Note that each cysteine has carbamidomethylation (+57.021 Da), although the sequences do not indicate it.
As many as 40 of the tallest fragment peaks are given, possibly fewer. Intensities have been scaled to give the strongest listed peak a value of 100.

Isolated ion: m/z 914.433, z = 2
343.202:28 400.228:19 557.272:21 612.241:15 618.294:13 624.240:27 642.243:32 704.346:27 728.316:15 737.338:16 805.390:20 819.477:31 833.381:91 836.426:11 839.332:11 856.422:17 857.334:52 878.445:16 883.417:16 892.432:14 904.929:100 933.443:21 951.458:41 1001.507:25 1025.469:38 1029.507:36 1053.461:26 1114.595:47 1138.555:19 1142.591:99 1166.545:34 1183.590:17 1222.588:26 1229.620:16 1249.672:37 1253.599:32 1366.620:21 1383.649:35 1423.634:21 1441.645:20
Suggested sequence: GIDRDFEPVLSMTPLN plus an aluminium ion in place of three protons (+23.958 Da), site not determined
Probability correct: 40%
Could also be: nothing close
Labelled peaks:
- y3, 343.202
- b5, 557.272
- b11-H2O++, 618.294
- b6, 704.346
- b7-H2O, 839.332
- b7, 857.334
- a9, 1025.469
- b9, 1053.461
- a10, 1138.555
- b10, 1166.545
- b11, 1253.599
- b12-H2O, 1366.620

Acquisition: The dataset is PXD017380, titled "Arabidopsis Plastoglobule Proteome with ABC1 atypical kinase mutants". The sample derives from Arabidopsis thaliana. Sample conditions: strain: Col-0; time: 2.5 weeks growth; medium: soil, 16 hour photoperiod. Enzyme: trypsin. Analysis was carried out on Q Exactive.